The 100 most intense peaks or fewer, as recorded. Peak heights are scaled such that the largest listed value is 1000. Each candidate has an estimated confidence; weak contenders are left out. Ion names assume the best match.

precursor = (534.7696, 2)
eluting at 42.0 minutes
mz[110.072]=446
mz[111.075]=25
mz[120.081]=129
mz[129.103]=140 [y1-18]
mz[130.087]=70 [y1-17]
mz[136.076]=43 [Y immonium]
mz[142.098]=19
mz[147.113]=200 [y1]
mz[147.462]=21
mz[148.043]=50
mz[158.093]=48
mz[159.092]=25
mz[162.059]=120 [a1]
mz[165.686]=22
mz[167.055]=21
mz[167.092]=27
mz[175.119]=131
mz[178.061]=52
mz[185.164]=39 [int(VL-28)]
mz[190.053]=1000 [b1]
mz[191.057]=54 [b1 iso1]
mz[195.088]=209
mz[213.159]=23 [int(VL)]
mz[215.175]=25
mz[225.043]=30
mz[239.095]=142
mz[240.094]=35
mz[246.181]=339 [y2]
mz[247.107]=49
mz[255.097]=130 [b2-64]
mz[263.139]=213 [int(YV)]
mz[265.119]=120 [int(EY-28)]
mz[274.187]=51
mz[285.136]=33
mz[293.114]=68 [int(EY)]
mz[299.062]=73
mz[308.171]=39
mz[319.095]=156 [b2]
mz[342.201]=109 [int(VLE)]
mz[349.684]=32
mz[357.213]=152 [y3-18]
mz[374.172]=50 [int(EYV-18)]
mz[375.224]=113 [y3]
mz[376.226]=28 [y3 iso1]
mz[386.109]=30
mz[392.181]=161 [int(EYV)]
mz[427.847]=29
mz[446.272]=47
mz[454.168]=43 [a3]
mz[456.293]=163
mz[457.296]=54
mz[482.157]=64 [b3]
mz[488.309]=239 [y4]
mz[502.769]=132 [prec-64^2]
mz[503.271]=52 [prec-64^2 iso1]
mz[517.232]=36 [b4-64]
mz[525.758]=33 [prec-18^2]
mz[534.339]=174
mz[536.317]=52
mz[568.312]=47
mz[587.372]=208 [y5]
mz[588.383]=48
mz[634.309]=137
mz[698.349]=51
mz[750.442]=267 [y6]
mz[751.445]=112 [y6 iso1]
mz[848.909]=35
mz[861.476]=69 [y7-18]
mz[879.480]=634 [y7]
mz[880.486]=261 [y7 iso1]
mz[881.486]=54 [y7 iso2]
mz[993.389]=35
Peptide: (+42.01)-M(+15.99)EYVLEVK (confident, 99%)
PTMs: acetylation on the N-terminus and oxidation on M1 | Calculated mass: 1067.5209 Da | Backbone bonds with an ion: 7 of 7 | Taxon: Homo sapiens | Residues the ladder does not order: none

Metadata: The specimen is from Homo sapiens. The digest was prepared with trypsin. Acquired with HCD fragmentation.